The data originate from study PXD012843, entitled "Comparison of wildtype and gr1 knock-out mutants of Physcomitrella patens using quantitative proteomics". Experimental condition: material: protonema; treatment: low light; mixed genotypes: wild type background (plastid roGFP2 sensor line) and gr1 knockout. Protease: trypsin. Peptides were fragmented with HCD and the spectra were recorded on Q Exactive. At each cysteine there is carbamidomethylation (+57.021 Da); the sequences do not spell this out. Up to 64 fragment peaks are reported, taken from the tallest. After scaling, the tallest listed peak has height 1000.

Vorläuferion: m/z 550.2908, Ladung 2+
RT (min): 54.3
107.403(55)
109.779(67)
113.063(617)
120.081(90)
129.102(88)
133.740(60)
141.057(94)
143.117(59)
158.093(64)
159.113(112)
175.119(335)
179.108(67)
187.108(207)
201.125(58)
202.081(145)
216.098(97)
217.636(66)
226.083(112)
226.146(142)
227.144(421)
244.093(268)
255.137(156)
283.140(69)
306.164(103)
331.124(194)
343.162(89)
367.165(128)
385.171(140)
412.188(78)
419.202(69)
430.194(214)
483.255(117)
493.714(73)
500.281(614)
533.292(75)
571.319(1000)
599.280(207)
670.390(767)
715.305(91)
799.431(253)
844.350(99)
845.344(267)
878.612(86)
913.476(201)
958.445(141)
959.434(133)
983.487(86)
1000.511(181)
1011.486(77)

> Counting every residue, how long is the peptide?
10 amino acid residues.

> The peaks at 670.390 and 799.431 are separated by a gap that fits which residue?
The observed gap, 129.041, agrees with the residue mass of glutamate (E), 129.043.

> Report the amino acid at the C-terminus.
R, that is, arginine.

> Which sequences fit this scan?
VSNEVAPVER
Reliability: very high, 99%

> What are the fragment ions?
y1-NH3 = 158.09 | a2 = 159.11 | y1 = 175.12 | b2 = 187.11 | internal SN = 202.08 | internal NE-CO = 216.10 | internal NE-H2O = 226.08 | internal NE = 244.09 | b3-H2O = 283.14 | internal SNE = 331.12 | internal NEV = 343.16 | b4 = 430.19 | y4-NH3 = 483.26 | y4 = 500.28 | y5 = 571.32 | y6 = 670.39 | y7 = 799.43 | y8 = 913.48 | y9-NH3 = 983.49 | y9 = 1000.51

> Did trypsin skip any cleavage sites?
No missed cleavages.

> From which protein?
Calcyclin-binding protein (LOC112281930, A0A7I4DH69), residues 84 to 93.

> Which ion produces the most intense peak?
Ion y5 is the peak at m/z 571.319: the last 5 residues (APVER), charge 1+.